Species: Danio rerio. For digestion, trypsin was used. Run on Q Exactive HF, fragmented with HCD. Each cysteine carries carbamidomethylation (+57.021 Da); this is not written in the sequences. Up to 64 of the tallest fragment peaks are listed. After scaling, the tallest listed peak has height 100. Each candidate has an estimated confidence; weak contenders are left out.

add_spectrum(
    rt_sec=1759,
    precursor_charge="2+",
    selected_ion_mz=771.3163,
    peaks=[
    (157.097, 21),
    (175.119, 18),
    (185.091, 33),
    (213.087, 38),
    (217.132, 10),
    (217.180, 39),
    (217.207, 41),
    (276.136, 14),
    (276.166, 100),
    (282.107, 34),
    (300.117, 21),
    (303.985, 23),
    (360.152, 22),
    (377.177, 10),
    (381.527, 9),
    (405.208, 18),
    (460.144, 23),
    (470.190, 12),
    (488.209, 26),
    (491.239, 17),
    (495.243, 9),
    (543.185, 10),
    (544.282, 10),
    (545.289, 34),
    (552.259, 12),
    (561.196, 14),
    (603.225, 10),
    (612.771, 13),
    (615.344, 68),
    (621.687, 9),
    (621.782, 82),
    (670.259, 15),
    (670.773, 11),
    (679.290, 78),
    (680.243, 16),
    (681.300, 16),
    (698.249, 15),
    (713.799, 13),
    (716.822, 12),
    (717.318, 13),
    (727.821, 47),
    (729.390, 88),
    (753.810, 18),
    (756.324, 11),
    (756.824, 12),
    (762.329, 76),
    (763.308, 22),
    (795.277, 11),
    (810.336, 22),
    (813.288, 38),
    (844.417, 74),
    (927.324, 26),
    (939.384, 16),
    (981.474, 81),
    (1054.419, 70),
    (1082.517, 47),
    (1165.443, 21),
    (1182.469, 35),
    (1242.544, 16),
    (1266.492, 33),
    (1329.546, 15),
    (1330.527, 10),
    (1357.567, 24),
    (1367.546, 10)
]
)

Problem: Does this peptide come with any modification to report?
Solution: Modifications to report: none.

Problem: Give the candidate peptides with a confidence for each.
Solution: DPFQDEEEGSSSSK
Conf.: 99%

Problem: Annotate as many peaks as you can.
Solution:
mz,ion
185.091,a2
213.087,b2
360.152,b3
470.190,y9²⁺
488.209,b4
495.243,y5
552.259,y6
681.300,y7
713.799,y13²⁺
810.336,y8
939.384,y9
1054.419,y10
1165.443,y11-NH3
1182.469,y11
1329.546,y12

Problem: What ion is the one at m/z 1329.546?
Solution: mz=1329.546; ion=y12; description=the last 12 residues (FQDEEEGSSSSK), charge 1+

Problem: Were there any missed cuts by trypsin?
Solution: None present.

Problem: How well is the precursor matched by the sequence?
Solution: The mass error is +1.0 ppm, as the calculated m/z is 771.3155.

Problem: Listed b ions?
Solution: b2, b3 and b4.